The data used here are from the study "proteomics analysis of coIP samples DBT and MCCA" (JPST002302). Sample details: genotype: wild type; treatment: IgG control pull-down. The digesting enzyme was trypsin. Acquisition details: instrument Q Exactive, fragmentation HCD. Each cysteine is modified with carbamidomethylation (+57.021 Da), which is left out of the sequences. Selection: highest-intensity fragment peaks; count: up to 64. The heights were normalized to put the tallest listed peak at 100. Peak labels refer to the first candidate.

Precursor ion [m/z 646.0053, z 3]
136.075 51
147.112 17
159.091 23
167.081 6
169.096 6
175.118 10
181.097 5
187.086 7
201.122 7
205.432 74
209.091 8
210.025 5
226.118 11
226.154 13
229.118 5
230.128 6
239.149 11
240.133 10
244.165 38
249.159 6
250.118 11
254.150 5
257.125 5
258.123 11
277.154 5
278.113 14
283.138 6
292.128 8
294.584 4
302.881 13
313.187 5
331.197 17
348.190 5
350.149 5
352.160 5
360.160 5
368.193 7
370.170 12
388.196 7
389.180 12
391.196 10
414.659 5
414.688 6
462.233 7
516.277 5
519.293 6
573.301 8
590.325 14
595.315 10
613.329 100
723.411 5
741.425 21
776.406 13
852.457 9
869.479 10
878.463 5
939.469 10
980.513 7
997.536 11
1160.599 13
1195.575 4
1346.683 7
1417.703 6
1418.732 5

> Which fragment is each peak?
y6 613.329
imm. Y 136.075
y2 244.165
imm. W 159.091
y7 741.425
y3 331.197
y1 147.112
int(NY) 278.113
b5 590.325
y10 1160.599
b6 776.406
y2-H2O 226.154
b3-NH3 389.180
int(PGQS) 370.170
b2-NH3 226.118
int(NY-CO) 250.118
y9 997.536
int(AW) 258.123
y8 869.479
y6-H2O 595.315
int(NYL) 391.196
b7 939.469
y8-NH3 852.457
int(YQ) 292.128
b5-NH3 573.301
b3-H2O 388.196
y9-NH3 980.513
int(NYLA) 462.233
y11 1346.683
int(PGQ) 283.138
b4 519.293
int(YL-CO) 249.159
y4²⁺ 230.128
y12 1417.703
int(YL) 277.154
y5 516.277
int(QQ) 257.125
y7-H2O 723.411
int(WY) 350.149
int(YLA) 348.190
y3-H2O 313.187
b9 1195.575

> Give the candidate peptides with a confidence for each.
KNYLAWYQQKPGQSPK
Chance of being right: 99%

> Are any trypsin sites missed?
1, namely after K1.